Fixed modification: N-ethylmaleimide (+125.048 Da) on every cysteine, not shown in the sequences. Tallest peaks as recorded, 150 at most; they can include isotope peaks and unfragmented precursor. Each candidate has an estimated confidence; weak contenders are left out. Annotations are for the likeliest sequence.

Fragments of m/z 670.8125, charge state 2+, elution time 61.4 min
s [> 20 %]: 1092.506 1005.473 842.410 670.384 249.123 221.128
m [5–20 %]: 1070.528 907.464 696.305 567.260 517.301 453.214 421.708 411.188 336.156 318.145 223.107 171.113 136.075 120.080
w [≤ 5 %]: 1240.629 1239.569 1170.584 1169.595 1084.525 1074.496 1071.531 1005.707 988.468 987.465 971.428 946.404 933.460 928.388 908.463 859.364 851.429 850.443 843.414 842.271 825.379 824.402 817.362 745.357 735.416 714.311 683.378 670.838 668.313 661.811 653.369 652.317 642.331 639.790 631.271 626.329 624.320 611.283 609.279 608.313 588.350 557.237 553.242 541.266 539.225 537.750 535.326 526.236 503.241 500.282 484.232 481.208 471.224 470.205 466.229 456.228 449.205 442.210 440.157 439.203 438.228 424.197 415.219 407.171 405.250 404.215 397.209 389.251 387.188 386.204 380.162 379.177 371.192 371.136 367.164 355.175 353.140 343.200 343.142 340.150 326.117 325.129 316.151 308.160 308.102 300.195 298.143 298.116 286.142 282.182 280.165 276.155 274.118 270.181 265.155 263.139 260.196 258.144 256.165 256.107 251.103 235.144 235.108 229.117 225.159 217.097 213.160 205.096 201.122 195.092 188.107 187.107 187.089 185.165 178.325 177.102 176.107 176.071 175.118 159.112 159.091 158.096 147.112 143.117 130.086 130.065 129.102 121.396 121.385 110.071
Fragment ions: [(842.41, "y6+"), (221.13, "a2+"), (1092.51, "y8+"), (249.12, "b2+"), (1005.47, "y7+"), (318.15, "b3-H2O+"), (421.71, "y6++"), (336.16, "b3+"), (136.08, "Imm-Y"), (223.11, "internal-SY-CO"), (120.08, "Imm-F"), (567.26, "internal-PCLQ"), (517.30, "y4+"), (696.31, "internal-PCLQE"), (745.36, "y5+"), (326.12, "internal-PC"), (661.81, "parent-H2O++"), (503.24, "y7++"), (439.20, "internal-PCL"), (404.22, "y3+"), (481.21, "b4-H2O+"), (387.19, "y3-NH3+"), (386.20, "y3-H2O+"), (824.40, "y6-H2O+"), (147.11, "y1+"), (537.75, "y8-H2O++"), (1074.50, "y8-H2O+"), (1239.57, "y9+"), (825.38, "y6-NH3+"), (251.10, "internal-SY"), (129.10, "y1-H2O+"), (235.11, "internal-FS"), (276.16, "y2+"), (258.14, "y2-H2O+"), (611.28, "y9-H2O++"), (308.16, "a3+"), (371.19, "internal-LQE"), (988.47, "y7-H2O+ iso1"), (470.21, "internal-CLQ"), (130.09, "y1-NH3+"), (987.47, "y7-H2O+"), (217.10, "internal-FS-H2O"), (843.41, "y6+ iso1")]
Best match: TFSYPCLQEK, 99%
Mods: only the fixed ones
Formula: C61H89N13O19S
Precursor error: -1.0 ppm
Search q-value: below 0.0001
Cleavage: one end was not made by the enzyme

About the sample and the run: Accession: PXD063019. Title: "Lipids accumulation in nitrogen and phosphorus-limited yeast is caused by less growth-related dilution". The study covers Yarrowia lipolytica and Rhodotorula toruloides. Experimental condition: strain: IFO0880; material: cells; method: label-free data-dependent acquisition, Orbitrap Fusion Lumos. Proteins were proteolysed with trypsin. The method of fragmentation was HCD.